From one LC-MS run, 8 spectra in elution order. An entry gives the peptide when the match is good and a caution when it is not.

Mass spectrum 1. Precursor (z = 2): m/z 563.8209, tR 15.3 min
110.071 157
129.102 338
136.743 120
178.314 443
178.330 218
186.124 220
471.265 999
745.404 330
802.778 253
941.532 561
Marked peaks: 745.404 is y7, 941.532 is y9 +PV, 471.265 is y9++, 186.124 is b2 +GK, 129.102 is y1-H2O, 110.071 is H immonium
What it could be:
#1 GKPVAVHAYGK (toss-up)

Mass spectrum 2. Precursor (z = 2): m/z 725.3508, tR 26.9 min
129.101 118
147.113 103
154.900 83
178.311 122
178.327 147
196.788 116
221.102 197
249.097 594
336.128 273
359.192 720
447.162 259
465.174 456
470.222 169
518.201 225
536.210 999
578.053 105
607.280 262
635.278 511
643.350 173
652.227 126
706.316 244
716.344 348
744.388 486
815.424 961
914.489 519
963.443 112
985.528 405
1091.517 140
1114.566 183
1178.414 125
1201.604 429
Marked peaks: 147.113 is y1 +K, 359.192 is y3 +PD, 643.350 is y6 +GVQ, 744.388 is y7 +T, 815.424 is y8 +A, 914.489 is y9 +V, 985.528 is y10 +A, 1114.566 is y11 +E, 1201.604 is y12 +S, 249.097 is b2 +[-17.0265]-QH, 336.128 is b3 +S, 465.174 is b4 +E, 536.210 is b5 +A, 635.278 is b6 +V, 706.316 is b7 +A, 963.443 is b10 +TGV, 1091.517 is b11 +Q, 129.101 is y1-H2O, 470.222 is y4-NH3, 447.162 is b4-H2O, 518.201 is b5-H2O, 221.102 is a2, 607.280 is a6, 716.344 is precursor-H2O++
What it could be:
#1 [-17.0265]-QHSEAVATGVQPDK (near certain)
Intensity explained: 92%
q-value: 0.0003
Order not shown by the fragments: Q1-H2, G9-V10, P12-D13

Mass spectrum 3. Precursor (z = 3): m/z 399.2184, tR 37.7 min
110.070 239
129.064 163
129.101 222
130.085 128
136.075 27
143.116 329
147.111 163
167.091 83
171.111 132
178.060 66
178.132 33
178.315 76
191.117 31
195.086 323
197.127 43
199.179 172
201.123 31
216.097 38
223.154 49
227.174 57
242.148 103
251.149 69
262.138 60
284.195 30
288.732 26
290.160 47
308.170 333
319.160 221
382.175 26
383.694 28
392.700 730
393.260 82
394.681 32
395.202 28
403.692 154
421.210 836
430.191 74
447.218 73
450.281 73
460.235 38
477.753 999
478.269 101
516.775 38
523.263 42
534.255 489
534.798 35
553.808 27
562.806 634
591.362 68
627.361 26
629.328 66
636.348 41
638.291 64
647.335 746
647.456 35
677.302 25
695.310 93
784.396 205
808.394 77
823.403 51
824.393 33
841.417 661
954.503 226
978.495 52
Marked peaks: 147.111 is y1 +K, 262.138 is y2 +D, 319.160 is y3 +G, 447.218 is y4 +Q, 534.255 is y5 +S, 647.335 is y6 +L, 784.396 is y7 +H, 392.700 is y7++, 841.417 is y8 +G, 421.210 is y8++, 954.503 is y9 +L, 477.753 is y9++, 562.806 is y11++ +GL, 129.064 is b2 +AG, 242.148 is b3 +L, 129.101 is y1-H2O, 130.085 is y1-NH3, 430.191 is y4-NH3, 629.328 is y6-H2O, 383.694 is y7-H2O++, 823.403 is y8-H2O, 824.393 is y8-NH3, 553.808 is y11-H2O++, 143.116 is GL-CO internal, 167.091 is GH-CO internal, 171.111 is GL internal, 195.086 is GH internal, 199.179 is LL-CO internal, 201.123 is LS internal, 216.097 is SQ internal, 223.154 is HL-CO internal, 227.174 is LL internal, 251.149 is HL internal, 284.195 is GLL internal, 308.170 is LGH internal, 395.202 is GHLS internal, 110.070 is H immonium
What it could be:
#1 AGLLGHLSQGDK (near certain)
Intensity explained: 86%
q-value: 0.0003
Order not shown by the fragments: none

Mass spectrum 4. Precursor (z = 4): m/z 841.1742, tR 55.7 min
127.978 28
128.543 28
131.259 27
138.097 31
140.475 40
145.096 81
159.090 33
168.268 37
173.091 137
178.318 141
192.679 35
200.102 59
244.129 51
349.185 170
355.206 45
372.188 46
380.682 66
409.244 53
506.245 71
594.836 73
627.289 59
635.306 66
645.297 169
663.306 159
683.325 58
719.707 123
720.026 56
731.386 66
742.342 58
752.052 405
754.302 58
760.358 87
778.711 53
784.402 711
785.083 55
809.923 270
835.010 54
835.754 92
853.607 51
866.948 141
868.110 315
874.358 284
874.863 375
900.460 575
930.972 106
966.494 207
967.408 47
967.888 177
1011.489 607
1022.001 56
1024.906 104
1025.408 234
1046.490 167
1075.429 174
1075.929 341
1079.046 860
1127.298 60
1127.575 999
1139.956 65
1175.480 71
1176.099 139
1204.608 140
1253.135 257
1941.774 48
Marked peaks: 594.836 is y10++, 809.923 is y14++, 866.948 is y15++ +N, 930.972 is y16++ +Q, 966.494 is y17++ +A, 1079.046 is y19++ +PQ, 719.707 is y19+++, 1127.575 is y20++ +P, 752.052 is y20+++, 1176.099 is y21++ +P, 784.402 is y21+++, 1204.608 is y22++ +G, 1253.135 is y23++ +P, 835.754 is y23+++, 868.110 is y24+++ +P, 900.460 is y25+++ +P, 372.188 is b5, 663.306 is b8 +GYA, 760.358 is b9 +P, 1011.489 is b12 +PPG, 1022.001 is y18-NH3++, 645.297 is b8-H2O, 742.342 is b9-H2O, 200.102 is QA internal, 349.185 is PPPG internal
What it could be:
#1 LGSGGGYAPPPGPPPQAQNPFADQVEHAPPVRR (very likely)
Intensity explained: 65%
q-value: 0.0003
Order not shown by the fragments: L1-G5, G6-A8, P15-Q16, P20-D23, Q24-R33

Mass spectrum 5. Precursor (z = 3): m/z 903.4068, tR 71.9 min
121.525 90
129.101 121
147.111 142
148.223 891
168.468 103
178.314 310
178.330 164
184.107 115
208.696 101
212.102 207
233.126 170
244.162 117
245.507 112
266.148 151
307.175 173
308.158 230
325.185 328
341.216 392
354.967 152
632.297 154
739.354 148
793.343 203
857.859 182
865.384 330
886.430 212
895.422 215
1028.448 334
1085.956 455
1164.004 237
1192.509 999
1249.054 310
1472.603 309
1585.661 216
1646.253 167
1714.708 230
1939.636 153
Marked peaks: 147.111 is y1 +K, 739.354 is y5, 886.430 is y6 +F, 1472.603 is y10, 1585.661 is y11 +L, 793.343 is y11++, 1714.708 is y12 +E, 857.859 is y12++, 1028.448 is y16++, 1085.956 is y17++ +D, 1164.004 is y19++ +GV, 1192.509 is y20++ +G, 1249.054 is y21++ +L, 865.384 is y22+++ +P, 212.102 is b2 +NP, 325.185 is b3 +L, 895.422 is b10, 129.101 is y1-H2O, 307.175 is b3-H2O, 308.158 is b3-NH3, 184.107 is a2
What it could be:
#1 NPLGGVDGNAVELDDC[+125.0477]QFHQC[+125.0477]VK (near certain)
Intensity explained: 64%
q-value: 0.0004
Order not shown by the fragments: G5-V6, G8-A10, D14-Q17, H19-V22

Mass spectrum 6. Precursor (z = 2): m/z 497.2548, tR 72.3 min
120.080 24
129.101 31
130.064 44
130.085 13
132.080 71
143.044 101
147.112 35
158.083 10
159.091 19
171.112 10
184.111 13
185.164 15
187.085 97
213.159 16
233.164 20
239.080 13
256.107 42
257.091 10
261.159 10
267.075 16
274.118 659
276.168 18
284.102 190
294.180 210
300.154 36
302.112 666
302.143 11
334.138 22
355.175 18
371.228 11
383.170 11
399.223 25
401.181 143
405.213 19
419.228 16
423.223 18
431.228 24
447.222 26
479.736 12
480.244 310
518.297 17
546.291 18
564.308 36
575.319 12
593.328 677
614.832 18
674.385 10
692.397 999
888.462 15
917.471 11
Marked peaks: 147.112 is y1 +K, 294.180 is y2 +F, 423.223 is y3 +E, 480.244 is y4 +G, 593.328 is y5 +L, 692.397 is y6 +V, 302.112 is b2 +DW, 401.181 is b3 +V, 129.101 is y1-H2O, 130.085 is y1-NH3, 276.168 is y2-H2O, 405.213 is y3-H2O, 575.319 is y5-H2O, 674.385 is y6-H2O, 431.228 is y7-NH3++, 284.102 is b2-H2O, 383.170 is b3-H2O, 274.118 is a2, 171.112 is LG internal, 185.164 is VL-CO internal, 213.159 is VL internal, 300.154 is LGE internal, 334.138 is GEF internal, 399.223 is VLGE internal, 447.222 is LGEF internal, 120.080 is F immonium, 159.091 is W immonium
What it could be:
#1 DWVLGEFK (near certain)
Intensity explained: 87%
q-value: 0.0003
Order not shown by the fragments: D1-W2

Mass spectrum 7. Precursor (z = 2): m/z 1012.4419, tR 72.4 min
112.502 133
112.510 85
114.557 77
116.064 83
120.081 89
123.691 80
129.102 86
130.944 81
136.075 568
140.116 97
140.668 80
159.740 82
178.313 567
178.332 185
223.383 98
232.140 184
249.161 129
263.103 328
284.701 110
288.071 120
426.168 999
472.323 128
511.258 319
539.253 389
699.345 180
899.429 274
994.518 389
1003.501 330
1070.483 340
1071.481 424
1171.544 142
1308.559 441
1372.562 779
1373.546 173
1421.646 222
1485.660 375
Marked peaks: 1372.562 is y12, 1485.660 is y13 +I, 263.103 is b2 +FD, 426.168 is b3 +Y, 539.253 is b4 +I, 129.102 is y1-H2O, 1308.559 is y12-CH4SO, 1421.646 is y13-CH4SO, 511.258 is a4, 120.081 is F immonium, 136.075 is Y immonium
What it could be:
#1 FDYIIGMDSMNM[+15.9949]SNIEK (long shot)
#2 FDYIIGM[+15.9949]DSMNMSNIEK (long shot)
#3 FDYIIGMDSM[+15.9949]NMSNIEK (long shot)
Too few site-determining ions to place the modification firmly.

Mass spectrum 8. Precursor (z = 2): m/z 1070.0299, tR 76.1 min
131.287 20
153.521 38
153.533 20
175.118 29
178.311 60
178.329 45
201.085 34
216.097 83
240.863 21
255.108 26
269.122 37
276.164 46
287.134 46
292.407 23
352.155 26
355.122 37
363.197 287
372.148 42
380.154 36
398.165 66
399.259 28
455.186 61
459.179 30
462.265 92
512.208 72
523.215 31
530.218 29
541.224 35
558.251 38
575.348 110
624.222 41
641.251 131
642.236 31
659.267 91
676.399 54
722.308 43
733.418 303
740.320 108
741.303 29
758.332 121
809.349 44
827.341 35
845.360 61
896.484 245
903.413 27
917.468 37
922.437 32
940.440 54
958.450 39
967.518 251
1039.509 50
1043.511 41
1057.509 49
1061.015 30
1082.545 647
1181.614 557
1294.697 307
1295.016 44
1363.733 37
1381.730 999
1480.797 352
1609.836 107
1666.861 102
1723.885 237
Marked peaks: 175.118 is y1 +R, 276.164 is y2 +T, 363.197 is y3 +S, 462.265 is y4 +V, 575.348 is y5 +L, 676.399 is y6 +T, 733.418 is y7 +G, 896.484 is y8 +Y, 967.518 is y9 +A, 1082.545 is y10 +D, 1181.614 is y11 +V, 1294.697 is y12 +L, 1381.730 is y13 +S, 1480.797 is y14 +V, 1609.836 is y15 +E, 1666.861 is y16 +G, 1723.885 is y17 +G, 201.085 is b2 +EA, 530.218 is b6, 659.267 is b7 +E, 758.332 is b8 +V, 845.360 is b9 +S, 958.450 is b10 +L, 1057.509 is b11 +V, 917.468 is y18-H2O++, 398.165 is b4-H2O, 455.186 is b5-H2O, 512.208 is b6-H2O, 641.251 is b7-H2O, 642.236 is b7-NH3, 740.320 is b8-H2O, 741.303 is b8-NH3, 940.440 is b10-H2O, 1039.509 is b11-H2O, 1061.015 is precursor-H2O++, 216.097 is SQ internal, 269.122 is ASQ-H2O internal, 287.134 is ASQ internal, 372.148 is QGGE internal, 399.259 is VSLV internal
What it could be:
#1 EASQGGEVSLVDAYGTLVSTR (near certain)
Intensity explained: 88%
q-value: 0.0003
Order not shown by the fragments: E1-A2, S3-Q4

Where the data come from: The study covers Yarrowia lipolytica and Rhodotorula toruloides. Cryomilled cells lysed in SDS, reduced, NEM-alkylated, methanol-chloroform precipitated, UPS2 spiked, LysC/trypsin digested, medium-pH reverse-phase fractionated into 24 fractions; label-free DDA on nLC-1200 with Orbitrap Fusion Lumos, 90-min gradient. Digestion: trypsin. Ion dissociation was performed by HCD.